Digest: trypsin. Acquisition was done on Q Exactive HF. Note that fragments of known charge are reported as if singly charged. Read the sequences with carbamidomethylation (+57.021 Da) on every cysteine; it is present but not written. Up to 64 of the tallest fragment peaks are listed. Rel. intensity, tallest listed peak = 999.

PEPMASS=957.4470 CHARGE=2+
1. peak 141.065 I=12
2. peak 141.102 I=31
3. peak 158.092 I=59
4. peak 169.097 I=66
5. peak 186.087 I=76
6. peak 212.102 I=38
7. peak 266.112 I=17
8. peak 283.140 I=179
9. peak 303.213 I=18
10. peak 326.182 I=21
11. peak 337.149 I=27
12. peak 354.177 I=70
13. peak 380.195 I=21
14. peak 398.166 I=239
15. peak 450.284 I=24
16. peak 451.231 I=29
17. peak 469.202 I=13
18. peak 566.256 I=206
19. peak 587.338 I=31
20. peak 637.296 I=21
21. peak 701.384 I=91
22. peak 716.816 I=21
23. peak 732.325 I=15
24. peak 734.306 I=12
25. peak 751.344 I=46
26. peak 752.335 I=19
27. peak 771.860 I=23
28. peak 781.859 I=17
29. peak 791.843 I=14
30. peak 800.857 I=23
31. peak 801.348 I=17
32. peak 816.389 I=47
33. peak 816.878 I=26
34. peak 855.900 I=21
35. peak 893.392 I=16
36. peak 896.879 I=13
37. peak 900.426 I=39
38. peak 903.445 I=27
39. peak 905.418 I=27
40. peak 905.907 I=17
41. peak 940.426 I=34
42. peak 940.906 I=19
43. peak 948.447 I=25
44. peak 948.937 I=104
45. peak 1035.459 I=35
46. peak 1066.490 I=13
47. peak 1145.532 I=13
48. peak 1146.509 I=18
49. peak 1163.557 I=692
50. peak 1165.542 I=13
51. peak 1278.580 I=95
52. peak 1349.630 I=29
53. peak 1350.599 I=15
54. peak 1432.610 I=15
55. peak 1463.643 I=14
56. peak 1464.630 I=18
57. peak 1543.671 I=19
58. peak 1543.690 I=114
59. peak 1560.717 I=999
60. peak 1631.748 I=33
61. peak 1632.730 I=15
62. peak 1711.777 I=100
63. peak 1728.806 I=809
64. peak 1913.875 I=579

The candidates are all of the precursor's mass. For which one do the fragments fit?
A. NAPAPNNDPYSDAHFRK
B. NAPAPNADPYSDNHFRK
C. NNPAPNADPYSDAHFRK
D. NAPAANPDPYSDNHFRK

Answer: B

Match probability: 99%
Marked peaks: 1560.717: y13, 1728.806: y15, 1163.557: y9, 1913.875: precursor, 398.166: PNAD internal, 566.256: PAPNAD internal, 283.140: b3, 1543.690: y13-NH3, 948.937: precursor-NH3++, 1711.777: y15-NH3, 1278.580: y10, 701.384: y5, 186.087: b2, 354.177: b4, 169.097: AP internal, 158.092: a2, 816.389: y14++, 751.344: b8, 900.426: y16++, 212.102: PN internal, 1631.748: y14, 587.338: y4, 141.102: AP-CO internal, 451.231: b5, 1349.630: y11, 903.445: y7, 337.149: b4-NH3, 948.447: precursor-H2O++, 450.284: y3, 771.860: y13-H2O++, 855.900: y15-H2O++, 326.182: a4, 380.195: PAPN internal, 1464.630: b14, 303.213: y2, 266.112: b3-NH3, 732.325: y12++, 1463.643: y12, 1145.532: y9-H2O, 1066.490: y8, 734.306: b8-NH3